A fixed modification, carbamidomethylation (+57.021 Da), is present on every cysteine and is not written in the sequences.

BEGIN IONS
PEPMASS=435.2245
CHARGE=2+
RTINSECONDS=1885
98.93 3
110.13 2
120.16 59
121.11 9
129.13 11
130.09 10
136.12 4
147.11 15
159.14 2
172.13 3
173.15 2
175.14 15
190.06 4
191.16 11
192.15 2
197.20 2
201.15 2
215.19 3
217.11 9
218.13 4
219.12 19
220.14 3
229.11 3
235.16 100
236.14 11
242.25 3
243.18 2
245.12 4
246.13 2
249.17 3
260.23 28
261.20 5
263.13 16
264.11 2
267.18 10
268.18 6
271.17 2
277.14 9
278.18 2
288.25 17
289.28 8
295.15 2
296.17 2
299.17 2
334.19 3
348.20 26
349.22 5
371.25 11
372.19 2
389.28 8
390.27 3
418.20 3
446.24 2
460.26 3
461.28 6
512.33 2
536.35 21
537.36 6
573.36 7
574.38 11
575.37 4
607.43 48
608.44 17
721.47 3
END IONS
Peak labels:
147.11,y1
260.23,y2
389.28,y3
536.35,y4
607.43,y5
263.13,b2
334.19,b3
129.13,y1-H2O
242.25,y2-H2O
371.25,y3-H2O
245.12,b2-H2O
235.16,a2
120.16,immonium F
537.36,y4 M+1
608.44,y5 M+1
Peptide: DFAFEIK (confident)
Theoretical neutral mass: 868.4331 Da
Matched intensity: 56%
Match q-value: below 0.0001
Protein match: Aspartate--tRNA ligase (aspS, A9A4I4)
Protein positions: 82-88
Organism: Nitrosopumilus maritimus

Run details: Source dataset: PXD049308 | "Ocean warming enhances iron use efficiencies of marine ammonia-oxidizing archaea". This one is from Nitrosopumilus maritimus SCM1. Protein cleavage by trypsin. Instrument used: Orbitrap Fusion. Low-resolution MS/MS; allow 0.5 m/z on fragment masses.